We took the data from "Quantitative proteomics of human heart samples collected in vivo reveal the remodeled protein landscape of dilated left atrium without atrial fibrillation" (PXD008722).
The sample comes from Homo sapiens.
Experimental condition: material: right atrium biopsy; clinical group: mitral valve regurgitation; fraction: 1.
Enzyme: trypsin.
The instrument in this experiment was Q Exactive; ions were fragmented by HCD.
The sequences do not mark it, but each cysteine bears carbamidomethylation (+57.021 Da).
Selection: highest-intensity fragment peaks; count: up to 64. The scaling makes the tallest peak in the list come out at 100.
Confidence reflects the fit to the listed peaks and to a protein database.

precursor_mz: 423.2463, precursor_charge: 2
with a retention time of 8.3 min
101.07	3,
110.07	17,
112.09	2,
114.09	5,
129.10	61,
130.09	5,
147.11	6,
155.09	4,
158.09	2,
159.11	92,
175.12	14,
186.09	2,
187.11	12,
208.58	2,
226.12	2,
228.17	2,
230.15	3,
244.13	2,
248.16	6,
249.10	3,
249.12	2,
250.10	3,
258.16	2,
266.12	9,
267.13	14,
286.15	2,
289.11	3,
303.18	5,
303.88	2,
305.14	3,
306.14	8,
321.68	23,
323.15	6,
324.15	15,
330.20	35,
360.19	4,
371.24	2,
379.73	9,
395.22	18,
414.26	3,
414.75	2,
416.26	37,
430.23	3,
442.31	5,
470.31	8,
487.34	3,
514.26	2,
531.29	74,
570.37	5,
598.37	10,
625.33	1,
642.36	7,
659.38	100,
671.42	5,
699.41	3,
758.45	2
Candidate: SVKDLQR [secure]
PTMs: none; Elemental formula: C35H64N12O12; Monoisotopic mass: 844.4767 Da; Error: +1.6 ppm; Backbone bonds with an ion: 6 of 6; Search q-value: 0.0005
Annotated peaks: imm Q (101.07), imm R-NH3 (112.09), y1-NH3 (158.09), a2 (159.11), y1 (175.12), b2 (187.11), VK internal (228.17), KD internal (244.13), y2-NH3 (286.15), y2 (303.18), y5-NH3 2+ (321.68), y5 2+ (330.20), y6 2+ (379.73), y3 (416.26), b4 (430.23), y4-NH3 (514.26), y4 (531.29), y5-NH3 (642.36), y5 (659.38), y6 (758.45)
Looks chimeric with: RLTVQTK/2 at m/z 423.26, with y1 (147.11), y2 (248.16), b3 (371.24), b4 (470.31), b5 (598.37), b6 (699.41)